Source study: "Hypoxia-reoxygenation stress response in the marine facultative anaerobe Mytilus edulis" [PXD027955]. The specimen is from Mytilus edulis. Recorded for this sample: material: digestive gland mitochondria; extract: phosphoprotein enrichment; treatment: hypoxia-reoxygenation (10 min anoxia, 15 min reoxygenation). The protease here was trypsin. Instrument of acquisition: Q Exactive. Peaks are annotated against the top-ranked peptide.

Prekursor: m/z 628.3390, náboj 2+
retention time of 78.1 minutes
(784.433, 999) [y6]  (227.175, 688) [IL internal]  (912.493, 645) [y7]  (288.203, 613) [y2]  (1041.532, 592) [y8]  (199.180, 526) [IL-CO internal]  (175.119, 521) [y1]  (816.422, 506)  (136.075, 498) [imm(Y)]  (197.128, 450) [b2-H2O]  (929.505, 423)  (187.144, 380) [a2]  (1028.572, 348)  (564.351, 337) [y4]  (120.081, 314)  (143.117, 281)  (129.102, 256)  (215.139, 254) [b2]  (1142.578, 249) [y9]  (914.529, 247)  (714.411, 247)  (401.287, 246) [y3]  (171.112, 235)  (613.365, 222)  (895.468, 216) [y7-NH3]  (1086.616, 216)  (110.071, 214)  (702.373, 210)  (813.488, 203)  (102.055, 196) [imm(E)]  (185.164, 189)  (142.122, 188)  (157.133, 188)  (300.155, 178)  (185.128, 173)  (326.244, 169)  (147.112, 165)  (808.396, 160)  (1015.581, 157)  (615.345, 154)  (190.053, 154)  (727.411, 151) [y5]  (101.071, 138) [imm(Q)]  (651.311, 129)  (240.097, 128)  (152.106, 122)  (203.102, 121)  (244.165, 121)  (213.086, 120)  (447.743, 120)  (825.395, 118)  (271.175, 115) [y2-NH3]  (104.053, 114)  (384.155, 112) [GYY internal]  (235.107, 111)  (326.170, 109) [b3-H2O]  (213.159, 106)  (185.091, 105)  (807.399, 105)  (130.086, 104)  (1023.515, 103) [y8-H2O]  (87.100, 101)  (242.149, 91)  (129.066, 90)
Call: LTEQGYYILR, confident
Modifications: none | Chemical formula: C58H90N14O17 | Matched intensity: 51% | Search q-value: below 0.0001 | Precursor neutral mass: 1254.663 Da | Order taken from the database: none